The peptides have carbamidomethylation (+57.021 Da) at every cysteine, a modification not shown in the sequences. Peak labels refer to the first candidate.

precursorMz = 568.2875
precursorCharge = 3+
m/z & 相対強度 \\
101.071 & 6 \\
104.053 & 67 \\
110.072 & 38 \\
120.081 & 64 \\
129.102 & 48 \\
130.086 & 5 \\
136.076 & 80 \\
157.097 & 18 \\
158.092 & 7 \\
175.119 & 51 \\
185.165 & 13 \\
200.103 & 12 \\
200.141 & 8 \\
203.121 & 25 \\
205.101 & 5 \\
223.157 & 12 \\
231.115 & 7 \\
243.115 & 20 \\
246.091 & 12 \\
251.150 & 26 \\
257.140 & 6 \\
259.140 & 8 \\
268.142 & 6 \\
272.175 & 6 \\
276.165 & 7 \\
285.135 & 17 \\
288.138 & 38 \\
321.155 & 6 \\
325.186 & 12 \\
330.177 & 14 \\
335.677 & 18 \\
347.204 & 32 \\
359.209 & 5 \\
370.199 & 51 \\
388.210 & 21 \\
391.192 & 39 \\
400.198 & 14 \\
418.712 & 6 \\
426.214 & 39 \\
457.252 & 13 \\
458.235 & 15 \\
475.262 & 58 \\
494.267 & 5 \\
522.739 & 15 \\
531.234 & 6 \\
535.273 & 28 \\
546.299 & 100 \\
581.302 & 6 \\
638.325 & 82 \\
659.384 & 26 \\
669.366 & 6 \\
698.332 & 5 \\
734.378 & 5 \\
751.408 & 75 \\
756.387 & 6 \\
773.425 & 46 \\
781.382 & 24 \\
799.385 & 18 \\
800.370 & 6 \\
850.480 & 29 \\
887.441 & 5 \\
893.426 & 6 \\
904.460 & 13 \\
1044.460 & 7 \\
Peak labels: 175.119 is y1 +R, 276.165 is y2 +T, 347.204 is y3 +A, 475.262 is y4 +Q, 546.299 is y5 +A, 659.384 is y6 +L, 773.425 is y7 +N, 904.460 is y8 +M, 251.150 is b2 +HL, 388.210 is b3 +H, 535.273 is b4 +F, 268.142 is b4(2+), 698.332 is b5 +Y, 799.385 is b6 +T, 400.198 is b6(2+), 1044.460 is b8 +MN, 522.739 is b8(2+), 158.092 is y1-NH3, 259.140 is y2-NH3, 330.177 is y3-NH3, 457.252 is y4-H2O, 458.235 is y4-NH3, 887.441 is y8-NH3, 370.199 is b3-H2O, 781.382 is b6-H2O, 391.192 is b6-H2O(2+), 223.157 is a2, 200.103 is AQ internal, 246.091 is MN internal, 257.140 is HF-CO internal, 285.135 is HF internal, 101.071 is Imm-Q, 104.053 is Imm-M, 110.072 is Imm-H, 120.081 is Imm-F, 136.076 is Imm-Y
Call: HLHFYTMNLAQATR
Chance of being right: 0.99
Molecular formula: C76H115N23O20S | Calculated monoisotopic mass: 1701.8409 Da | Precursor error: -0.2 ppm | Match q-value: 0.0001 | Protein's organism: Neurospora crassa | Order not shown by the fragments: H1-L2

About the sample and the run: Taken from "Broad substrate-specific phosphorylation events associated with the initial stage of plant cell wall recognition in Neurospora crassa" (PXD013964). Taxon: Neurospora crassa. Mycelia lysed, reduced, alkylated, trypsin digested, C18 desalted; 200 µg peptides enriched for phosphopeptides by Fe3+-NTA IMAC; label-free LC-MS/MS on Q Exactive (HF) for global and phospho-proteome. Conditions of this sample: strain: FGSC 2489; genotype: wild type; medium: Vogel's salts, pre-grown on 2% sucrose; treatment: glucomannodextrins; dose: 2 mM; time: 2 minute. Digest: trypsin.